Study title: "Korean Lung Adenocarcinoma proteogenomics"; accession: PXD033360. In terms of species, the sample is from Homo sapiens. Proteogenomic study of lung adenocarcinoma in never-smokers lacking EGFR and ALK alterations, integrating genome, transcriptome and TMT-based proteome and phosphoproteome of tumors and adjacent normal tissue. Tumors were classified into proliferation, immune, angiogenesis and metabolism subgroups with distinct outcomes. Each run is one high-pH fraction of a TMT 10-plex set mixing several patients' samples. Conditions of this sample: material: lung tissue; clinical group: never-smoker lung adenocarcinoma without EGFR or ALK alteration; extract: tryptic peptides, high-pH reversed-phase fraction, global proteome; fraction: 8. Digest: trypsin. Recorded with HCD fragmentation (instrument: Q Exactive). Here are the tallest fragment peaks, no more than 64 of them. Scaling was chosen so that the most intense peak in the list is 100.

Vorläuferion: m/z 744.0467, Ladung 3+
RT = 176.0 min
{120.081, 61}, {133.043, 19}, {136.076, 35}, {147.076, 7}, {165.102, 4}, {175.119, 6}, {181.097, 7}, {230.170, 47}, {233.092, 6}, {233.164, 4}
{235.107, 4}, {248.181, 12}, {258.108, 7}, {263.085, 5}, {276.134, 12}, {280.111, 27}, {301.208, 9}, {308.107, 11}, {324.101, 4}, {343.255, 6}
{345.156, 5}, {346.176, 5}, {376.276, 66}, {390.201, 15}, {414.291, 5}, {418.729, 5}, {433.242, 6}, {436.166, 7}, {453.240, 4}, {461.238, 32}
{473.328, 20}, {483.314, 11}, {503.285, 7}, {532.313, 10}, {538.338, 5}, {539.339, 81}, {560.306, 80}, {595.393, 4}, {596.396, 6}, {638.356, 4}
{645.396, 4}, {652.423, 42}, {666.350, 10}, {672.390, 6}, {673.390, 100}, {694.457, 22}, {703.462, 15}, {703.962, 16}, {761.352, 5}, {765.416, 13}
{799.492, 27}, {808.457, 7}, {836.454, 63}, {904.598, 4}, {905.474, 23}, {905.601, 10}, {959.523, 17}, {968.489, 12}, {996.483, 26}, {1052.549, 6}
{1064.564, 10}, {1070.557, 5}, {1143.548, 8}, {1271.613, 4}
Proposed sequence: [TMT6plex]-C[Carbamidomethyl]AVLYC[Carbamidomethyl]FQC[Carbamidomethyl]FLYK[TMT6plex]
Estimated probability: 0.99
Mods: a TMT 6/10/11-plex tag on the N-terminus, carbamidomethylation on C1, carbamidomethylation on C6, carbamidomethylation on C9 and a TMT 6/10/11-plex tag on K13
Elemental formula: C98[13C]8H158N20[15N]2O24S3
Calculated monoisotopic mass: 2229.1191 Da
Error: -0.4 ppm
Backbone bonds with an ion: 12 of 12
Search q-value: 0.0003
Residues whose order the peaks leave open: none
Fragment assignments:
120.08 → imm(F)
133.04 → imm(C(cam))
136.08 → imm(Y)
230.17 → tag ion
276.13 → int. FQ
280.11 → int. C[Carbamidomethyl]F-CO
308.11 → int. C[Carbamidomethyl]F
324.10 → int. YC[Carbamidomethyl]
376.28 → y1+
390.20 → b1+
433.24 → a2+
436.17 → int. C[Carbamidomethyl]FQ
461.24 → b2+
532.31 → a3+
539.34 → y2+
560.31 → b3+
645.40 → a4+
652.42 → y3+
673.39 → b4+
799.49 → y4+
808.46 → a5+
836.45 → b5+
959.52 → y5+
968.49 → a6+
996.48 → b6+
1070.56 → y6-NH3+
1143.55 → b7+
1271.61 → b8+